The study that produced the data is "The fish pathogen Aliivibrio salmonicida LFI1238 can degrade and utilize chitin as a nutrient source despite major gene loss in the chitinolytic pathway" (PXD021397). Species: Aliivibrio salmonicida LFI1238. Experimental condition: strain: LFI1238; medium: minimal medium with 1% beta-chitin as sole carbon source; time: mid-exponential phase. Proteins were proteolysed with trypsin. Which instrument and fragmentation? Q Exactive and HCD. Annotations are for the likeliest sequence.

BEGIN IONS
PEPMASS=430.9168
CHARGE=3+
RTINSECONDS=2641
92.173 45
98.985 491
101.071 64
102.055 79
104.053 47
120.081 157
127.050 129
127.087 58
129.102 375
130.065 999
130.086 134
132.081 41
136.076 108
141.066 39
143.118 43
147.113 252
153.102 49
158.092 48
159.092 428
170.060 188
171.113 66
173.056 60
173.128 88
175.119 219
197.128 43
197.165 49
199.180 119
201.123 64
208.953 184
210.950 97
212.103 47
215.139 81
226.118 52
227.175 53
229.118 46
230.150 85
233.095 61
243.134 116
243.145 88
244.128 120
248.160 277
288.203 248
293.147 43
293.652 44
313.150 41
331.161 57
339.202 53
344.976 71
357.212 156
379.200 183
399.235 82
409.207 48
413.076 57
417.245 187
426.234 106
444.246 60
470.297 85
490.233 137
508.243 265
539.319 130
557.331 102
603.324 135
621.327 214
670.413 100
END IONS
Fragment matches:
y(1) +K 147.11
y(2) +T 248.16
y(3) +M 379.20
y(4) +E 508.24
y(5) +L 621.33
b(2) +KD 244.13
b(3) +I 357.21
b(4) +L 470.30
b(5) +S 557.33
b(6) +L 670.41
y(1)-H2O 129.10
y(1)-NH3 130.09
y(2)-H2O 230.15
y(4)-H2O 490.23
b(2)-H2O 226.12
b(3)-H2O 339.20
b(5)-H2O 539.32
immonium E 102.06
immonium M 104.05
Best hit: KDILSLLEMTK
Match probability: 99%
Runners-up: none in contention
Calculated monoisotopic mass: 1289.7265 Da
Precursor error: +1.6 ppm
Share of listed intensity explained: 34%
Bonds covered: 9 of 10
Precursor neutral mass: 1289.729 Da
Residues the ladder does not order: K1-D2